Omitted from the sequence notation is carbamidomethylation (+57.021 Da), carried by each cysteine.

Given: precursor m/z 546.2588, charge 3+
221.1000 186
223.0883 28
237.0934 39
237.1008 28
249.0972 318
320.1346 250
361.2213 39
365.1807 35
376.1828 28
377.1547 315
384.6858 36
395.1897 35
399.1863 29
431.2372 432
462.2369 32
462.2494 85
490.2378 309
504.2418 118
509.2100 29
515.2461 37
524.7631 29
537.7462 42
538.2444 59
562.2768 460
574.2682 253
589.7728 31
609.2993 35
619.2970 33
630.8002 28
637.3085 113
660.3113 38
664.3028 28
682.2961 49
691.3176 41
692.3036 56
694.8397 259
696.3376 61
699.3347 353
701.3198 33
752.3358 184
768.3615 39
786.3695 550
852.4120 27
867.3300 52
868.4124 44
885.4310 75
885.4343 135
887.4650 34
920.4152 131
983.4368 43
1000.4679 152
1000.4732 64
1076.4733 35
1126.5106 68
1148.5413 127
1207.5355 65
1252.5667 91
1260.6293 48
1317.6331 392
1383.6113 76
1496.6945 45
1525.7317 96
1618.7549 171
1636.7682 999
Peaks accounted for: 221.10 [a2], 249.10 [b2], 320.13 [b3], 377.15 [b4], 384.69 [y7-H2O(2+)], 431.24 [y4], 490.24 [b5], 538.24 [b10(2+)], 562.28 [y5], 574.27 [y10(2+)], 619.30 [b6-H2O], 637.31 [b6], 694.84 [y13(2+)], 699.33 [y6], 752.34 [b7], 768.36 [y7-H2O], 786.37 [y7], 868.41 [y8-NH3], 885.43 [y8], 920.42 [b9-H2O], 983.44 [y9-NH3], 1000.47 [y9], 1317.63 [y12], 1525.73 [y14], 1636.77 [precursor]
Peptide: [-18.0106]-EHAGLFDVSHMGQAR
Posterior probability: 0.85
Mods: cyclisation to pyroglutamate on the N-terminus
Elemental formula: C70H105N23O21S
Calculated monoisotopic mass: 1635.7576 Da
Precursor error: -1.9 ppm
Backbone bonds with an ion: 11 of 14
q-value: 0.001
Species: Caulobacter vibrioides
Precursor neutral mass: 1635.755 Da
Residues whose order the peaks leave open: G12-R15

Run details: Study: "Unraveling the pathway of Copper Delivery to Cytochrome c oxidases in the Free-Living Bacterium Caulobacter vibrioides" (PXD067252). Derived from Caulobacter vibrioides NA1000. The peptides result from digestion with trypsin. Measurements were performed with timsTOF Pro as the instrument.